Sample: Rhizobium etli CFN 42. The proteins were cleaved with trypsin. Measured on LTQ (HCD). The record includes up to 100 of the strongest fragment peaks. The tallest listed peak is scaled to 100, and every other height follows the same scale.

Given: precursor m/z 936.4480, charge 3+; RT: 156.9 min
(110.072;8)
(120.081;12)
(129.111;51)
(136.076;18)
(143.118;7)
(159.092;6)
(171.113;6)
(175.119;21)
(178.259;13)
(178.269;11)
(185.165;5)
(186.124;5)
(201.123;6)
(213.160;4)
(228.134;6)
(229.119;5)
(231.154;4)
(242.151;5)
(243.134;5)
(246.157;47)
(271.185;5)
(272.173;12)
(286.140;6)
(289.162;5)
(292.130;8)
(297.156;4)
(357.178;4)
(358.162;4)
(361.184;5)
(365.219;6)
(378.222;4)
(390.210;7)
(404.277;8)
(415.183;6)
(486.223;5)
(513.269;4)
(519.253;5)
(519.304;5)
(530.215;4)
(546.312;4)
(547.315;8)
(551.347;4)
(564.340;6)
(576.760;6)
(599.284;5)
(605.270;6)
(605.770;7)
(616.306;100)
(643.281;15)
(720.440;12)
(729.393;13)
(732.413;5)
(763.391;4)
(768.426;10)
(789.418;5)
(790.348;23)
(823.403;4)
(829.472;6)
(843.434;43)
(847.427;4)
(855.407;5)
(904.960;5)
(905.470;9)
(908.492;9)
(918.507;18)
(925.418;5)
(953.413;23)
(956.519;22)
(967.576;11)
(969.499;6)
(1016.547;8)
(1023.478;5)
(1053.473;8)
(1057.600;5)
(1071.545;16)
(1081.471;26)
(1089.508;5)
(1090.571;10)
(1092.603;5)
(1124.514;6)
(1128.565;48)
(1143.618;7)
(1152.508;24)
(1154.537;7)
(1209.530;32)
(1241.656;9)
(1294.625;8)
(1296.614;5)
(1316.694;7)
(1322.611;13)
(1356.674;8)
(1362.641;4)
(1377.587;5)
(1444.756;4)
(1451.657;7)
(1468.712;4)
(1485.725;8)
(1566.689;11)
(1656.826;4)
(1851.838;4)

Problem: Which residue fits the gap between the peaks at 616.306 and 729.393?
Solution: A residue mass of 113.084, that of leucine or isoleucine (L/I), matches the observed gap of 113.087.

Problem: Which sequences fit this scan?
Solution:
#1 RDGANEFYQAGIEDLGDINIPSADAR (99%)

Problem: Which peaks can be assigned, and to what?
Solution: Imm-F = 120.081, Imm-Y = 136.076, int(GI-CO) = 143.118, int(GI) = 171.113, y1 = 175.119, int(DL-CO) = 201.123, int(IN) = 228.134, int(DL) = 229.119, int(AGI) = 242.151, int(IE) = 243.134, y2 = 246.157, int(DLG) = 286.140, int(YQ) = 292.130, int(IED) = 358.162, y3 = 361.184, int(GIED) = 415.183, y5 = 519.253, b10^2 = 576.760, y6-NH3 = 599.284, b11^2 = 605.270, b11^2 13C = 605.770, y6 = 616.306, b6 = 643.281, y7 = 729.393, b7 = 790.348, y8 = 843.434, a8 = 925.418, b8 = 953.413, y9 = 956.519, a9 = 1053.473, y10 = 1071.545, b9 = 1081.471, a10 = 1124.514, y11 = 1128.565, b10 = 1152.508, b11 = 1209.530, y12 = 1241.656, a12 = 1294.625, b12 = 1322.611, y13 = 1356.674, b13 = 1451.657, y14 = 1485.725, b14 = 1566.689

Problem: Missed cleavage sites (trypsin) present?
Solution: Missed cleavages: 1; C-terminal to R1.

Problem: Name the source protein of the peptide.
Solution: ATP phosphoribosyltransferase regulatory subunit (hisZ, Q2KC03), residues 95 to 120.

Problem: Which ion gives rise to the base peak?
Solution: Peak at m/z 616.306, assigned y6: the last 6 residues (PSADAR), charge 1+.

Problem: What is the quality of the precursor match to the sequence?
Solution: By calculation the m/z is 936.4459, which means an error of +2.3 ppm.